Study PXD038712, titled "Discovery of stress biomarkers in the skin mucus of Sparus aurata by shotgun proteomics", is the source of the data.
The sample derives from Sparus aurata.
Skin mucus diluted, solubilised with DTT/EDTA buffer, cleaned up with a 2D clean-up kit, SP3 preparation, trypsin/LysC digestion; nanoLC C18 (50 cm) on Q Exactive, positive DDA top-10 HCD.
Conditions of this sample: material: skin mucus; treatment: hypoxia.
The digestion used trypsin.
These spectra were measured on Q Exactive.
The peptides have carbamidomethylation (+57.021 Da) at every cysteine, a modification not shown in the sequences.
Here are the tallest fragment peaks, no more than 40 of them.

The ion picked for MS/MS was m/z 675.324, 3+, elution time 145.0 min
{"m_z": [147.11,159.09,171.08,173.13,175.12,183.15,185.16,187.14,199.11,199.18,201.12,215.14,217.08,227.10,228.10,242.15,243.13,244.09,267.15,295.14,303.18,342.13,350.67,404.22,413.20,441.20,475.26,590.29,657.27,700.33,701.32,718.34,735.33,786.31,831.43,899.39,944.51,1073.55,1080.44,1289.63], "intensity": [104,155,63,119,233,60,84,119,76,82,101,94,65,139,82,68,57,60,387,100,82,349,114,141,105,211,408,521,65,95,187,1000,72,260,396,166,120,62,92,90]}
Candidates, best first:
  FFPEDVSEELIQDATQR (prob. 0.99)
Modified residues: none
Calculated monoisotopic mass: 2022.9535 Da
Share of listed intensity explained: 78%
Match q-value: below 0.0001
Order taken from the database: P3-V6, S7-E8
Labelled peaks: 175.12 (y1), 303.18 (y2), 404.22 (y3), 475.26 (y4), 590.29 (y5), 718.34 (y6), 831.43 (y7), 944.51 (y8), 1073.55 (y9), 1289.63 (y11), 295.14 (b2), 735.33 (b6), 1080.44 (b9), 700.33 (y6-H2O), 701.32 (y6-NH3), 350.67 (y6-H2O 2+), 267.15 (a2), 199.11 (internal-PE-CO), 215.14 (internal-EL-CO), 217.08 (internal-SE), 227.10 (internal-PE), 242.15 (internal-IQ), 243.13 (internal-EL), 244.09 (internal-QD), 342.13 (internal-PED), 441.20 (internal-PEDV), 657.27 (internal-PEDVSE)